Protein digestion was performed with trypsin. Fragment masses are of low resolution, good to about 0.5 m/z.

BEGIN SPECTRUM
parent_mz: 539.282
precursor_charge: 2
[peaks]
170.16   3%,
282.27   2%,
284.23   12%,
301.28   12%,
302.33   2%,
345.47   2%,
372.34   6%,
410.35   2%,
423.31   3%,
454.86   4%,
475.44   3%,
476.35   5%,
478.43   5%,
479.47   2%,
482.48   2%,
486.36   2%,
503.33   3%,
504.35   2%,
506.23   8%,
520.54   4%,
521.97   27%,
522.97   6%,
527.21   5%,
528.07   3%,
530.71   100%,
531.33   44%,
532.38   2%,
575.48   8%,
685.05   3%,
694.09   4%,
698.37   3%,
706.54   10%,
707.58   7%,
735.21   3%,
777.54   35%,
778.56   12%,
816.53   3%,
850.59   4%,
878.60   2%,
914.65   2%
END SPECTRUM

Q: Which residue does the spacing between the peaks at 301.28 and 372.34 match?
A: The step is 71.06; alanine (A) has residue mass 71.04 and matches it.

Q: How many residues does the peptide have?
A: Its length is 9 residues.

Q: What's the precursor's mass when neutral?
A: Subtract 1.00728 from the m/z and multiply the result by 2: 1076.549 Da.

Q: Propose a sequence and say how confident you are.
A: {"WNAMVMVVK": "confident"}

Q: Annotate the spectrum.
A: 284.23 = b2-NH3 | 301.28 = b2 | 345.47 = y3 | 372.34 = b3 | 476.35 = y4 | 486.36 = b4-NH3 | 503.33 = b4 | 530.71 = prec-H2O++ | 575.48 = y5 | 706.54 = y6 | 777.54 = y7 | 778.56 = y7 iso1

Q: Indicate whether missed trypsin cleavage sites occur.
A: The peptide contains none.